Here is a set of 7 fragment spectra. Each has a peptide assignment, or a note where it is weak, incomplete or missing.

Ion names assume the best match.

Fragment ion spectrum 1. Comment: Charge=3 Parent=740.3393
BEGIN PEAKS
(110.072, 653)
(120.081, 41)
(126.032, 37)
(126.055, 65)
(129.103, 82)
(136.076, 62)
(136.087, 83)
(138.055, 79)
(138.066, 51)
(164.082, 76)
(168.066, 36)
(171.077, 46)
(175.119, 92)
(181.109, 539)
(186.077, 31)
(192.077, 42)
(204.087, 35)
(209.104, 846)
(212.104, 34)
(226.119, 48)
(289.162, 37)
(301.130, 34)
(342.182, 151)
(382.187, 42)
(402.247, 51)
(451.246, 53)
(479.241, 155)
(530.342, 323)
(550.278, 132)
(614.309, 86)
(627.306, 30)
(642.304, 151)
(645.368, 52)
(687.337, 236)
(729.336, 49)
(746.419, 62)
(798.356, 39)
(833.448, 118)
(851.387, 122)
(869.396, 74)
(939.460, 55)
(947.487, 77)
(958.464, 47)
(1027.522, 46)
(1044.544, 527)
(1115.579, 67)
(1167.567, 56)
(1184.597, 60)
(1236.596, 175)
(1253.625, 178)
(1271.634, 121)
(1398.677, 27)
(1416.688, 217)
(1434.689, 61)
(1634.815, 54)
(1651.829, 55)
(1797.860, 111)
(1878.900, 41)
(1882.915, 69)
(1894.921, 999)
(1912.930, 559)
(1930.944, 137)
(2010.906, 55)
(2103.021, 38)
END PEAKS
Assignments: b2+ (209.104), H immonium (110.072), y17-H3PO4+ (1912.930), a2+ (181.109), y9+ (1044.544), y4+ (530.342), b6+ (687.337), internal PPFH (479.241), internal PPF (342.182), internal PPFHY (642.304), b5+ (550.278), y12-H3PO4+ (1271.634), y7+ (833.448), y1+ (175.119), y8+ (947.487), y10+ (1115.579), y6+ (746.419), Y immonium (136.076), y13-H3PO4+ (1434.689), y11-H3PO4+ (1184.597), y17+ (2010.906), y5+ (645.368), y3+ (402.247), internal PPFHYS (729.336), y9-NH3+ (1027.522), internal PFH (382.187), F immonium (120.081), y2+ (289.162), internal PN (212.104), internal HY (301.130)
Proposed peptide: HAPPFHYSS[+79.9663]APNSTDKLNR, probability 85% / HAPPFHYS[+79.9663]SAPNSTDKLNR, probability 15%
Explained intensity: 62%
Bond coverage: 13 of 18

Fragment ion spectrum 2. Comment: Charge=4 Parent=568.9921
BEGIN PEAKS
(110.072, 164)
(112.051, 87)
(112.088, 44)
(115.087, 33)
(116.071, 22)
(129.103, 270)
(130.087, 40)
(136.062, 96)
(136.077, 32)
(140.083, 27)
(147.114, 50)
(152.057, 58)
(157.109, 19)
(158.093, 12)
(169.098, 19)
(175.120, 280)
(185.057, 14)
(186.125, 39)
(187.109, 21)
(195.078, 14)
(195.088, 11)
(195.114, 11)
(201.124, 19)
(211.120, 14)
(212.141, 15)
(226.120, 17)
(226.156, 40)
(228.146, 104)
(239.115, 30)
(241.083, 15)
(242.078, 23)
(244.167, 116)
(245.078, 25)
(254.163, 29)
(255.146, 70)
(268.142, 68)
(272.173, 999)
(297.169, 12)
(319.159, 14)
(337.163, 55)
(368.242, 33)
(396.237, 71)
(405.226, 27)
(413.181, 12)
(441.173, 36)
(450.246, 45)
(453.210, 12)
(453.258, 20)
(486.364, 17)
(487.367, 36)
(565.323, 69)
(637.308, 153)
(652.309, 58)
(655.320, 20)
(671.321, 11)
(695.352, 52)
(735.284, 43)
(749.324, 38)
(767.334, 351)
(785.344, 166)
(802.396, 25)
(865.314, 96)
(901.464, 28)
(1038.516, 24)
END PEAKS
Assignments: y1-H2O+ (129.103), H immonium (110.072), y2+ (244.167), b2+ (228.146), b4-H3PO4+ (396.237), y1+ (147.114), R-NH3 immonium (112.088), b7-H3PO4+ (735.284), y2-H2O+ (226.156), y1-NH3+ (130.087), y8+ (901.464), y7+ (802.396), y9+ (1038.516), b5-H3PO4+ (453.258), b2-NH3+ (211.120), b3-H3PO4+ (297.169), y12++ (671.321)
Proposed peptide: RAS[+79.9663]VGS[+79.9663]DVSDTHVDEEGKPK, probability 75% / RAS[+79.9663]VGSDVS[+79.9663]DTHVDEEGKPK, probability 20% / RAS[+79.9663]VGSDVSDT[+79.9663]HVDEEGKPK, probability 5%
Taxon: Exaiptasia diaphana

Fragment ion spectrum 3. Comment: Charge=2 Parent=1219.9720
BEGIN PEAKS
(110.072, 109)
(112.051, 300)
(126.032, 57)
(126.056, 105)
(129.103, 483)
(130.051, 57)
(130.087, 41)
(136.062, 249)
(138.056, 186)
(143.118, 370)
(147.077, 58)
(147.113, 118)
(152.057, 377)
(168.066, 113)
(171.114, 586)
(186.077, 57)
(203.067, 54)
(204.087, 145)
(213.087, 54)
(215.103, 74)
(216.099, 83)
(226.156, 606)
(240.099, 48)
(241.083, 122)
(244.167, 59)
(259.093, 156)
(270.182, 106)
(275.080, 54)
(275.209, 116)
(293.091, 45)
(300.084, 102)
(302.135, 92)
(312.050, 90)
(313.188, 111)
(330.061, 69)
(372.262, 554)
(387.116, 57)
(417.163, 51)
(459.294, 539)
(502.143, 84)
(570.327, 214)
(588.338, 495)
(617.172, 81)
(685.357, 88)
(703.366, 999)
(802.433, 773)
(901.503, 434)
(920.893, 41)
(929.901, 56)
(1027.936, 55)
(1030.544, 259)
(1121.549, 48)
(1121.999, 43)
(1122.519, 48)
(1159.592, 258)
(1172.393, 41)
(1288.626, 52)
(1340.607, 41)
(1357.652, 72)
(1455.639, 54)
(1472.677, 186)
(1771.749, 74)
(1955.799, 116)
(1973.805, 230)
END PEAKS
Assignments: y6+ (703.366), y7+ (802.433), internal PK (226.156), b2+ (171.114), y3+ (372.262), y4+ (459.294), y5+ (588.338), y1-H2O+ (129.103), y8+ (901.503), a2+ (143.118), y9+ (1030.544), y10+ (1159.592), y5-H2O+ (570.327), y13-H3PO4+ (1472.677), internal EE (259.093), internal EE-H2O (241.083), y1+ (147.113), y2+ (275.209), internal SPK (313.188), b3+ (270.182), y6-H2O+ (685.357), internal VD (215.103), y12-H3PO4+ (1357.652), internal DS (203.067), y12+ (1455.639), y11+ (1288.626), y1-NH3+ (130.087)
Proposed peptide: AVVDS[+79.9663]DSDDS[+79.9663]EEEVVDESPKK, probability 50% / AVVDSDS[+79.9663]DDS[+79.9663]EEEVVDESPKK, probability 45%
Taxon: Exaiptasia diaphana

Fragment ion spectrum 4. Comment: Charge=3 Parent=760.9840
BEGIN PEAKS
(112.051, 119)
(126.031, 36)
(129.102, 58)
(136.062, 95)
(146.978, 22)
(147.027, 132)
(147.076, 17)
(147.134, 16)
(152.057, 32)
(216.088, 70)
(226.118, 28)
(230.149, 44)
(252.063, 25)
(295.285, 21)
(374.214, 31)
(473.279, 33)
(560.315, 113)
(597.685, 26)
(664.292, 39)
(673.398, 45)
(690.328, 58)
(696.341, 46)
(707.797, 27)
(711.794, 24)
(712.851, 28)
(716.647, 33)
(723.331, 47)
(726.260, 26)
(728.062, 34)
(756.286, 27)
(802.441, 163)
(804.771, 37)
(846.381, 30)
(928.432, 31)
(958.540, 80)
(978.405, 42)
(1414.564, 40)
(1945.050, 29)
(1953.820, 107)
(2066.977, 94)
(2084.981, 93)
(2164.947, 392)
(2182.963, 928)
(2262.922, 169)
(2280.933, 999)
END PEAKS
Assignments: precursor+ (2280.933), y7+ (802.441), y5+ (560.315), y17-H3PO4+ (1953.820), y9+ (958.540), y6+ (673.398), b2+ (230.149), b13++ (804.771), y4+ (473.279), y3+ (374.214), b9++ (597.685)
Proposed peptide: KTS[+79.9663]EDRDS[+79.9663]DEGVELSVAQR, probability 85%
Explained intensity: 37%
Bond coverage: 8 of 18

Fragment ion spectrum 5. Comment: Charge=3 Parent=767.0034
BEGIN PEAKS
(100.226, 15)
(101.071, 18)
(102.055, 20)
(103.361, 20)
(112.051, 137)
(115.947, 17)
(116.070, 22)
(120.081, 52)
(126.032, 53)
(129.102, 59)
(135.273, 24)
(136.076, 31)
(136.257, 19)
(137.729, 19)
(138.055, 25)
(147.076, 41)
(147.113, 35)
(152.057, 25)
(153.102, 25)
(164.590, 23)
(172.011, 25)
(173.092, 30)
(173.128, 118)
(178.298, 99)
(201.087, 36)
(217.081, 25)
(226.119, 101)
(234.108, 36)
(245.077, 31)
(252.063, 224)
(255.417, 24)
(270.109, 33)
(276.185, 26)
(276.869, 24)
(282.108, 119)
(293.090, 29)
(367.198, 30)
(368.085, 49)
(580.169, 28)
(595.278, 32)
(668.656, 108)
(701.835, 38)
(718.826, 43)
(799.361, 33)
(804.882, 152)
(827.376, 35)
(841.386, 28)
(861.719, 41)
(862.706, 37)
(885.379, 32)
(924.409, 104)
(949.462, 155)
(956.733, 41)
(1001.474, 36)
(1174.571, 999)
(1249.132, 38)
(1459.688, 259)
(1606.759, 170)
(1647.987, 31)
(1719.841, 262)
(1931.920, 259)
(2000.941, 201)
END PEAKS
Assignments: y10+ (1174.571), y15+ (1719.841), y17+ (1931.920), y13+ (1459.688), y18-H3PO4+ (2000.941), y14+ (1606.759), y8+ (949.462), internal PQ (226.119), y1-H2O+ (129.102), F immonium (120.081), b3+ (368.085), y12++ (701.835), b2+ (201.087), y1+ (147.113), b3-H3PO4+ (270.109), b8-H3PO4+ (799.361), b6-H3PO4+ (595.278), a2+ (173.092), b5+ (580.169), E immonium (102.055), Q immonium (101.071)
Proposed peptide: AES[+79.9663]PDLFGPMPQSNTEQDKK, probability 90%
Explained intensity: 59%
Bond coverage: 9 of 19
Taxon: Exaiptasia diaphana

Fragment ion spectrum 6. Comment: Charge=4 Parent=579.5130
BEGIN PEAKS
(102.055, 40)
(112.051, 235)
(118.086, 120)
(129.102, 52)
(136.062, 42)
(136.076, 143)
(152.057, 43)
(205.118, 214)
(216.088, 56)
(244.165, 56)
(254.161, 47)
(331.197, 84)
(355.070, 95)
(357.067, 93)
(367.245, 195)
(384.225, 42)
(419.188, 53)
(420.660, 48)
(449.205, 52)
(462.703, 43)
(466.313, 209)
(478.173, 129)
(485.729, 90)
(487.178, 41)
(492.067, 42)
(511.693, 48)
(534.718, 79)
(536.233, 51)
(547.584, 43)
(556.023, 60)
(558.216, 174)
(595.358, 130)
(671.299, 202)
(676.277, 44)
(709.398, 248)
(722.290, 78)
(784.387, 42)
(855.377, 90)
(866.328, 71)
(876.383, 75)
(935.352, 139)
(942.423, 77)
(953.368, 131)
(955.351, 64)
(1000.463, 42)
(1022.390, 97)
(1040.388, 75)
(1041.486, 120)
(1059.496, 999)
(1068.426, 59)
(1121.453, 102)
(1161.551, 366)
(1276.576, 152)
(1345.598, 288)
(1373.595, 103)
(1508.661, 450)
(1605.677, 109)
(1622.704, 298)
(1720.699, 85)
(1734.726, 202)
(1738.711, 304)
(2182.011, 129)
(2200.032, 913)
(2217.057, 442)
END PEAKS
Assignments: y12-H3PO4+ (1508.661), y9+ (1161.551), y13-H3PO4+ (1622.704), y11-H3PO4+ (1345.598), b6+ (709.398), b4+ (466.313), b3+ (367.245), y10+ (1276.576), Y immonium (136.076), b5+ (595.358), y11++ (722.290), y14-H3PO4++ (876.383), b2+ (254.161), E immonium (102.055)
Proposed peptide: RPLVENYS[+79.9663]DGEEEEEKRR, probability 90%
Explained intensity: 29%
Bond coverage: 8 of 17
Taxon: Exaiptasia diaphana

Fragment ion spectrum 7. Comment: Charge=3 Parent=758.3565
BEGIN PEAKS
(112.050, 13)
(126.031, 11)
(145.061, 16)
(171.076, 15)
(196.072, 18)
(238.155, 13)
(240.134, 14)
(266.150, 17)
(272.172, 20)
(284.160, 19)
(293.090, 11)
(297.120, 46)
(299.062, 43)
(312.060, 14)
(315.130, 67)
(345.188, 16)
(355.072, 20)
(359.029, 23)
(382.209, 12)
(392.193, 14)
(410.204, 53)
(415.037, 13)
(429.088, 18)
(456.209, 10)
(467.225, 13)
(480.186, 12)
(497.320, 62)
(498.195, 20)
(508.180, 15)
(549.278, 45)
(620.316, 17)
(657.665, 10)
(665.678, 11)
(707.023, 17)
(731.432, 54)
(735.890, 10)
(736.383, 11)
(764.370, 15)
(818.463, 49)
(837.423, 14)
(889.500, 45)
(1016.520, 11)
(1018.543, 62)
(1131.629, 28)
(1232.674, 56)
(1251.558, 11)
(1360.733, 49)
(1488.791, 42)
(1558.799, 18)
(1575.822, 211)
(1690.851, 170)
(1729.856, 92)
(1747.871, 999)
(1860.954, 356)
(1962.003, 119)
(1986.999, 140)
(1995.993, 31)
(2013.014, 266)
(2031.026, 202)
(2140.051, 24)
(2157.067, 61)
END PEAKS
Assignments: y16+ (1747.871), y17+ (1860.954), y14+ (1575.822), y19-H3PO4+ (2031.026), y15+ (1690.851), y18+ (1962.003), y16-H2O+ (1729.856), b4-H3PO4+ (315.130), y9+ (1018.543), y4+ (497.320), y11+ (1232.674), y6+ (731.432), y12+ (1360.733), y7+ (818.463), y8+ (889.500), y13+ (1488.791), y10+ (1131.629), y2+ (272.172), y14-NH3+ (1558.799), b2+ (145.061), b5-H2O+ (508.180), b3+ (312.060), y15-NH3++ (837.423), y13-NH3++ (736.383), y13-H2O++ (735.890)
Proposed peptide: GSS[+79.9663]TLGDSQQTLEASPHPKPR, probability 90% / GS[+79.9663]STLGDSQQTLEASPHPKPR, probability 5%
Explained intensity: 72%
Bond coverage: 16 of 20
Taxon: Exaiptasia diaphana

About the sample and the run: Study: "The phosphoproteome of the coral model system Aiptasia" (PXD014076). The specimen is from Exaiptasia diaphana. Cleavage enzyme: trypsin. Where isotope peaks gave a fragment's charge, it was converted to its singly charged m/z.